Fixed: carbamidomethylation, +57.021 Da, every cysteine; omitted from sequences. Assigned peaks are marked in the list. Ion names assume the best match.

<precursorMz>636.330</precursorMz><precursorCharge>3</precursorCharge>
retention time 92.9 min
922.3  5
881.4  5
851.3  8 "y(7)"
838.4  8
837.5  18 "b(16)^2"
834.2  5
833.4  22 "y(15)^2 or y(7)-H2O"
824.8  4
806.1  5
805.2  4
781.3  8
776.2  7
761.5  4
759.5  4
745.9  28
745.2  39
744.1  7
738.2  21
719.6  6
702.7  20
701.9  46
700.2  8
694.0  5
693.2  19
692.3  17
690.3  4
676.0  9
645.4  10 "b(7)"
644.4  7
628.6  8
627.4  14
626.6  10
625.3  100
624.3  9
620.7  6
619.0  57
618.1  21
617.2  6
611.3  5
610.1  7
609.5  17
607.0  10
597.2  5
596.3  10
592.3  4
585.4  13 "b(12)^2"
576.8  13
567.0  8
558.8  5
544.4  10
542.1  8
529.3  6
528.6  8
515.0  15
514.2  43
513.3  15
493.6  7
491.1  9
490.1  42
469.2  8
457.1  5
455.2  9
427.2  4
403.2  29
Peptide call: AGLDNSSVLQAIDEFISK, very likely, 90%
Molecular formula: C83H135N21O30 | Calculated monoisotopic mass: 1905.9684 Da | Measured neutral mass: 1905.968 Da

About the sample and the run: The peptides result from digestion with trypsin. The experiment used CID for fragmentation. Fragment masses are of low resolution, good to about 0.5 m/z.